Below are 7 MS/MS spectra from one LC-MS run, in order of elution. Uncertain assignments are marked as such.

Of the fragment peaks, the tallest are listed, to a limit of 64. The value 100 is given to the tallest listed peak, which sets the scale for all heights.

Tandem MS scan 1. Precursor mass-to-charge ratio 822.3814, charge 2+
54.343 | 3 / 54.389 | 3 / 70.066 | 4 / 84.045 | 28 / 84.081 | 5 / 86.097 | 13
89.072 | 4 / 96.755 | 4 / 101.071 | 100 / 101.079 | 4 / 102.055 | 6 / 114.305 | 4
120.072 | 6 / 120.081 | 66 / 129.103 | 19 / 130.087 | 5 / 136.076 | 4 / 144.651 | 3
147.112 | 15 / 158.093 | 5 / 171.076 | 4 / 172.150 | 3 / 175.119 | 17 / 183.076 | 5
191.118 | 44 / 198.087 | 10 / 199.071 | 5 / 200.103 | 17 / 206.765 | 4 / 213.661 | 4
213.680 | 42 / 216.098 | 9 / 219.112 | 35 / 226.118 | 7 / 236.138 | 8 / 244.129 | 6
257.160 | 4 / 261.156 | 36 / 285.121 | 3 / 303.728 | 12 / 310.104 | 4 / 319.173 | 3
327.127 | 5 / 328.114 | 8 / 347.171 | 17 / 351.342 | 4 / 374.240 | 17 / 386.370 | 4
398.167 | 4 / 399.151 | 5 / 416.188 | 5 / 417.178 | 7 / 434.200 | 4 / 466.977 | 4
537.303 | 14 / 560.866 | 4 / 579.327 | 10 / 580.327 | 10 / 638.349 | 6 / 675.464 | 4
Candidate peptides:
#1 FAQSEADQETYLNK	0.99
Molecular formula: C71H106N18O27
Measured neutral mass: 1642.748 Da
Residues whose order the peaks leave open: F1-A2, E5-E9
Labelled peaks: imm. Q (101.071), imm. F (120.081), a2 (191.118), y2 (261.156), b2 (219.112), imm. E-18 (84.045), y1-18 (129.103), y3 (374.240), b3 (347.171), internal-AQ (200.103), y1 (147.112), y4 (537.303), imm. L/I (86.097), internal-QS-18 (198.087), internal-QS (216.098), b4-17 (417.178), y5 (638.349), imm. E (102.055), y2-17 (244.129), b4-18 (416.188), y1-17 (130.087), imm. K-17 (84.081), imm. Y (136.076), b4 (434.200), a3 (319.173)

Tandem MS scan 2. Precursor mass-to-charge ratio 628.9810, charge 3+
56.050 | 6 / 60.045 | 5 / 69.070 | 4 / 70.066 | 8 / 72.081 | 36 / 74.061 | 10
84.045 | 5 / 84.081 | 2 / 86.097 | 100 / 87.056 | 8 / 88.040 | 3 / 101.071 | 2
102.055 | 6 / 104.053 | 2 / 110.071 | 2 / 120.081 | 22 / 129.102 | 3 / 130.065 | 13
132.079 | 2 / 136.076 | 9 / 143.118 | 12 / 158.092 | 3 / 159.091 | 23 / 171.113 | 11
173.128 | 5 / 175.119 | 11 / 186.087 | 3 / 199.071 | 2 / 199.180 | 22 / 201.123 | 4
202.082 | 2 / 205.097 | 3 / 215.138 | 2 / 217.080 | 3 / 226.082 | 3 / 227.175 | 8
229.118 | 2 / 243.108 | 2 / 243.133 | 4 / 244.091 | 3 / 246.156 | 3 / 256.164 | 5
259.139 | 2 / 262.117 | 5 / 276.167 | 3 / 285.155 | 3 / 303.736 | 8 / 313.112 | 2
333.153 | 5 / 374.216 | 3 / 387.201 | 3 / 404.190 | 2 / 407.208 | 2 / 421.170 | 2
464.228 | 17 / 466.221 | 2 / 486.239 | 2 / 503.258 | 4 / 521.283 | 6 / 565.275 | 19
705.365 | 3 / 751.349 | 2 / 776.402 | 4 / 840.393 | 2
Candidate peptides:
#1 VAFNAVENSIATM[Oxidation]FQAR	0.90
Molecular formula: C82H129N23O26S
Measured neutral mass: 1883.921 Da
Residues whose order the peaks leave open: V1-A2, F3-A5, V6-M13
Labelled peaks: imm. L/I (86.097), imm. V (72.081), imm. F (120.081), a2 (143.118), y1 (175.119), b2 (171.113), imm. T (74.061), imm. N (87.056), imm. E (102.055), y4 (521.283), imm. S (60.045), internal-FN (262.117), internal-SI-28 (173.128), imm. E-18 (84.045), internal-AFN (333.153), y7-64 (776.402), internal-SI (201.123), b5 (503.258), internal-EN-18 (226.082), y3 (374.216), internal-NA (186.087), y2 (246.156), internal-NAV (285.155), y1-17 (158.092), y6-64 (705.365), internal-EN (244.091), imm. Q (101.071), internal-VE (229.118), internal-AFNA (404.190), imm. M (104.053), internal-NS (202.082), b5-17 (486.239), y6-18 (751.349)

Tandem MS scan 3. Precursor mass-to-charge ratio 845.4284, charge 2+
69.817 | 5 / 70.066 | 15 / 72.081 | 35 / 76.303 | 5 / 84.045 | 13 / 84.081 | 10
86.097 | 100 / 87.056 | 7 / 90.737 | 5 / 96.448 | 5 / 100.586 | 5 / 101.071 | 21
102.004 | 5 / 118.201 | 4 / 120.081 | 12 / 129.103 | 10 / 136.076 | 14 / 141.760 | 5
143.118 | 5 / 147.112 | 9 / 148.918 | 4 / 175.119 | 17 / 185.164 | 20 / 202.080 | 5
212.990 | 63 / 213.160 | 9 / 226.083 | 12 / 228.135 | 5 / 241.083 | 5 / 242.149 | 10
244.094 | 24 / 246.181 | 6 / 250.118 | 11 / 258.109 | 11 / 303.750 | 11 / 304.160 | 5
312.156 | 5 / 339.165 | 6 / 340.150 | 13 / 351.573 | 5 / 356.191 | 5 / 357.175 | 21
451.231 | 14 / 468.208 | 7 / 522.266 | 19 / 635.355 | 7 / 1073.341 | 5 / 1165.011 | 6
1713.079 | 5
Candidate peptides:
#1 QDLQEAEQLLAFER	0.99
Molecular formula: C73H116N20O26
Measured neutral mass: 1688.842 Da
Residues whose order the peaks leave open: Q1-D2, Q4-L9
Labelled peaks: imm. L/I (86.097), b2 (244.094), b3 (357.175), a1 (101.071), y4 (522.266), y1 (175.119), y3 (451.231), b3-17 (340.150), imm. E-18 (84.045), b2-18 (226.083), imm. F (120.081), internal-QE (258.109), internal-LQ (242.149), y5 (635.355), b4-17 (468.208), b3-18 (339.165), y2 (304.160)

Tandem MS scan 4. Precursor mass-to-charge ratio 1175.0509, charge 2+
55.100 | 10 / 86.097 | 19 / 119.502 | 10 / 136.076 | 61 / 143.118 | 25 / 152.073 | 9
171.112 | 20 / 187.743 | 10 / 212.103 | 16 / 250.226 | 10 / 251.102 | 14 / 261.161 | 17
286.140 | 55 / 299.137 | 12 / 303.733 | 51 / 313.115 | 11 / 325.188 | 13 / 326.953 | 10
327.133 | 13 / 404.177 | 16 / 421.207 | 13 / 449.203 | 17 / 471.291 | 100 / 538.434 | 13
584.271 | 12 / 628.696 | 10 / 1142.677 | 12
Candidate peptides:
#1 GLDYYNDTIFEVMTTDPNLK	0.60
Measured neutral mass: 2348.087 Da
Labelled peaks: y4 (471.291), imm. Y (136.076), b3 (286.140), a2 (143.118), b2 (171.112), imm. L/I (86.097), b4 (449.203), internal-IF (261.161), internal-PN (212.103), internal-PNL (325.188), a4 (421.207), internal-YY (327.133), internal-YY-28 (299.137)

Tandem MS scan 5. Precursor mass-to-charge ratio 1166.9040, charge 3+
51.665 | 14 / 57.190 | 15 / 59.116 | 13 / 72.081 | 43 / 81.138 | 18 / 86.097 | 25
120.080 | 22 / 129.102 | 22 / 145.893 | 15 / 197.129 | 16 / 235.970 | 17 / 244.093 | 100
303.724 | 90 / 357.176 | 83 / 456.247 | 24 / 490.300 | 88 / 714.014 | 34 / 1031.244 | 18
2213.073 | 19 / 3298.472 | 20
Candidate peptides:
#1 DQLVMGM[Oxidation]SPADFAQVVNTNLNGTFNVTQPVFK	0.40
#2 DQLVM[Oxidation]GMSPADFAQVVNTNLNGTFNVTQPVFK	0.20
Same sequence; the site is what is uncertain.
Measured neutral mass: 3497.690 Da
Labelled peaks (top candidate): b2 (244.093), y4 (490.300), b3 (357.176), imm. V (72.081), imm. L/I (86.097), b4 (456.247), imm. F (120.080), y1-18 (129.102), y3(2+) (197.129)

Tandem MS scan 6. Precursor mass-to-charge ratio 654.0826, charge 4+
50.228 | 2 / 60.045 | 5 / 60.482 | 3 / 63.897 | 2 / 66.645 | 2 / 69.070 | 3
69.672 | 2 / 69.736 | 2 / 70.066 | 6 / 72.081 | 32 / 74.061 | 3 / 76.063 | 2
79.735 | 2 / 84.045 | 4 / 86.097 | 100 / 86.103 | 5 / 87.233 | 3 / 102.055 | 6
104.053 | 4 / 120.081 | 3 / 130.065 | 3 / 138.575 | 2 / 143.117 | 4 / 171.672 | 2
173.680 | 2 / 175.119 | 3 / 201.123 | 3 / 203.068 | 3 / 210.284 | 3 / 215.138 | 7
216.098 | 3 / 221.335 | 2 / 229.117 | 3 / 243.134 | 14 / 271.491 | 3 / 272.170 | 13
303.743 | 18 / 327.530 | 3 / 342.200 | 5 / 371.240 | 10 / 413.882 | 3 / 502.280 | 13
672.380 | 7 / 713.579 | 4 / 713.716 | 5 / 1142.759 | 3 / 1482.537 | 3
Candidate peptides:
#1 IESQEGIDNLDAILEVSDGLMVPR	0.90
Molecular formula: C111H185N29O41S
Measured neutral mass: 2612.301 Da
Residues whose order the peaks leave open: I1-E2, S3-D18, G19-L20
Labelled peaks: imm. L/I (86.097), imm. V (72.081), b2 (243.134), y4 (502.280), y2 (272.170), y3 (371.240), y6 (672.380), a2 (215.138), imm. P (70.066), imm. E (102.055), internal-LEV (342.200), imm. S (60.045), imm. E-18 (84.045), imm. M (104.053), internal-ID-28 (201.123), internal-SD (203.068), y1 (175.119), internal-SQ (216.098), internal-ID (229.117)

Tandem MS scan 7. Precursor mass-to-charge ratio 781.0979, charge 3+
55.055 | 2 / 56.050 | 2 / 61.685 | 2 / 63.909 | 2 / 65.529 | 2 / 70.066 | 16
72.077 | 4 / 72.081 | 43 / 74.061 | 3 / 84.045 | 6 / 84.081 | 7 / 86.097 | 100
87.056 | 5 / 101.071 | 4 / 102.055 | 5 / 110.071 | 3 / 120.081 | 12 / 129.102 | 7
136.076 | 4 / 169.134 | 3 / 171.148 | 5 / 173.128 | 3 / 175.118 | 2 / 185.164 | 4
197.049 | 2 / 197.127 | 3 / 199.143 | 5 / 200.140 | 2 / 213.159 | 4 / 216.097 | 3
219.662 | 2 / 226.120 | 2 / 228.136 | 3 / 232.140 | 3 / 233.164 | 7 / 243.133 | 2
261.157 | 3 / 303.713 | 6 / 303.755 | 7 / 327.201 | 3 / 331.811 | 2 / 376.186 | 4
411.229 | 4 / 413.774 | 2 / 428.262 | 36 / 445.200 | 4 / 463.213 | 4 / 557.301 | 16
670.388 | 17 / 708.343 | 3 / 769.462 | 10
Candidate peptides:
#1 LFDSIEAATNLAGGLVVLEPVGR	0.90
Molecular formula: C105H173N27O33
Measured neutral mass: 2340.272 Da
Residues whose order the peaks leave open: L1-F2, I5-V16, P20-V21
Labelled peaks: imm. L/I (86.097), imm. V (72.081), y4 (428.262), y6 (670.388), imm. P (70.066), y5 (557.301), imm. F (120.081), y7 (769.462), a2 (233.164), imm. E-18 (84.045), imm. N (87.056), imm. E (102.055), internal-VV-28 (171.148), internal-VV (199.143), b3 (376.186), b4-18 (445.200), y4-17 (411.229), internal-LV-28 (185.164), b4 (463.213), internal-LV (213.159), imm. T (74.061), internal-PV-28 (169.134), internal-NL (228.136), internal-GGLV (327.201), y2 (232.140), b2 (261.157), internal-TN (216.097), internal-PV (197.127), internal-IE (243.133), y1 (175.118), internal-NL-28 (200.140)

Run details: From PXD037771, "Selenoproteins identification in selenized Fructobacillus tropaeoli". Biological source: Fructobacillus tropaeoli. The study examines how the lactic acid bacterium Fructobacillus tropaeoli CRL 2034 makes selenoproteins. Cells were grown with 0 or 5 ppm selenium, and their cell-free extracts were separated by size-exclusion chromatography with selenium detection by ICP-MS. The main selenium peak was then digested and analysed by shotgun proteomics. Cell-free extract separated by SEC (Superdex 200) with ICP-MS detection of Se; main peak collected, reduced (DTT), alkylated (iodoacetamide), trypsin digested on filter; nanoLC C18 90 min gradient, Q Exactive HF MS/MS. Recorded for this sample: strain: CRL 2034; material: cell-free extract; medium: MRSf; time: 24 h growth; extract: size-exclusion chromatography selenium peak fraction, trypsin digest. The proteins had been digested by trypsin. Measured on Q Exactive HF (HCD).